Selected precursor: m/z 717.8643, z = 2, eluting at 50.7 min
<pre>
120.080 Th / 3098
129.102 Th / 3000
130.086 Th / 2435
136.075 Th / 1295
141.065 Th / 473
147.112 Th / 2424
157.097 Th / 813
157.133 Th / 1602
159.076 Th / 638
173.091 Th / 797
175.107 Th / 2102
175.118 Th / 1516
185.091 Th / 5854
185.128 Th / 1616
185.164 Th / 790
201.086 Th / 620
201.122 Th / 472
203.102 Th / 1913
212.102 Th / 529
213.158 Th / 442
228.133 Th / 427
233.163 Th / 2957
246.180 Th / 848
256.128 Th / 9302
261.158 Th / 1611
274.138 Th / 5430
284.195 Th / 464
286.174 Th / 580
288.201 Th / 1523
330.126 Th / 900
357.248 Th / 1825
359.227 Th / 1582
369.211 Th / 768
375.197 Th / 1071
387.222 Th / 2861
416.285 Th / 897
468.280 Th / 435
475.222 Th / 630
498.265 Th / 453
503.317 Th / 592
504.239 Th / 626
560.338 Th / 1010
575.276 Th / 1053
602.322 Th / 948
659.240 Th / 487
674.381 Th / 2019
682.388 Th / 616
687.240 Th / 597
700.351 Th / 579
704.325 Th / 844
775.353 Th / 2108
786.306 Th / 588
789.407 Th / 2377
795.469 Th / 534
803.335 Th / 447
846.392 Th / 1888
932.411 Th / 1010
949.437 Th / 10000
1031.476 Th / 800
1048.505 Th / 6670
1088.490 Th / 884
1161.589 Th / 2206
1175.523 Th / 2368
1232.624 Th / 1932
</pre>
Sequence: TTALVC[+57.0215]DNGSGLVK, 0.99
Precursor mass error: -3.1 ppm | Matched intensity: 68% | Termini: one end was not made by the enzyme | Order not fixed by the main ion series: G11-L12
Explained peaks:
<pre>
120.080 Th / 3098 unassigned
129.102 Th / 3000 y(1)-18
130.086 Th / 2435 y(1)-17
136.075 Th / 1295 unassigned
141.065 Th / 473 unassigned
147.112 Th / 2424 y(1)
157.097 Th / 813 unassigned
157.133 Th / 1602 AL-28 internal
159.076 Th / 638 unassigned
173.091 Th / 797 TA internal
175.107 Th / 2102 a(2)
175.118 Th / 1516 unassigned
185.091 Th / 5854 b(2)-18
185.128 Th / 1616 AL internal
185.164 Th / 790 LV-28 internal
201.086 Th / 620 unassigned
201.122 Th / 472 unassigned
203.102 Th / 1913 b(2)
212.102 Th / 529 unassigned
213.158 Th / 442 LV internal
228.133 Th / 427 unassigned
233.163 Th / 2957 unassigned
246.180 Th / 848 y(2)
256.128 Th / 9302 b(3)-18
261.158 Th / 1611 unassigned
274.138 Th / 5430 b(3)
284.195 Th / 464 ALV internal
286.174 Th / 580 TAL internal
288.201 Th / 1523 unassigned
330.126 Th / 900 unassigned
357.248 Th / 1825 unassigned
359.227 Th / 1582 a(4)
369.211 Th / 768 b(4)-18
375.197 Th / 1071 unassigned
387.222 Th / 2861 b(4)
416.285 Th / 897 y(4)
468.280 Th / 435 b(5)-18
475.222 Th / 630 y(9)(2+)
498.265 Th / 453 unassigned
503.317 Th / 592 y(5)
504.239 Th / 626 unassigned
560.338 Th / 1010 y(6)
575.276 Th / 1053 unassigned
602.322 Th / 948 unassigned
659.240 Th / 487 unassigned
674.381 Th / 2019 y(7)
682.388 Th / 616 unassigned
687.240 Th / 597 unassigned
700.351 Th / 579 unassigned
704.325 Th / 844 unassigned
775.353 Th / 2108 unassigned
786.306 Th / 588 unassigned
789.407 Th / 2377 y(8)
795.469 Th / 534 unassigned
803.335 Th / 447 unassigned
846.392 Th / 1888 unassigned
932.411 Th / 1010 b(9)
949.437 Th / 10000 y(9)
1031.476 Th / 800 y(10)-17
1048.505 Th / 6670 y(10)
1088.490 Th / 884 unassigned
1161.589 Th / 2206 y(11)
1175.523 Th / 2368 unassigned
1232.624 Th / 1932 y(12)
</pre>

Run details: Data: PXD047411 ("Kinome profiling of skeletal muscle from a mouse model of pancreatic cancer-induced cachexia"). Source organism: Mus musculus. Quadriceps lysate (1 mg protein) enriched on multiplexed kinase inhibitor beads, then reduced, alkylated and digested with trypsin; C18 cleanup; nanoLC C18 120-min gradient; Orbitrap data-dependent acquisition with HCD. Recorded for this sample: strain: C57BL/6J; material: quadriceps muscle; extract: multiplexed kinase inhibitor bead enrichment. Protease: trypsin. Instrument: Q Exactive HF, HCD.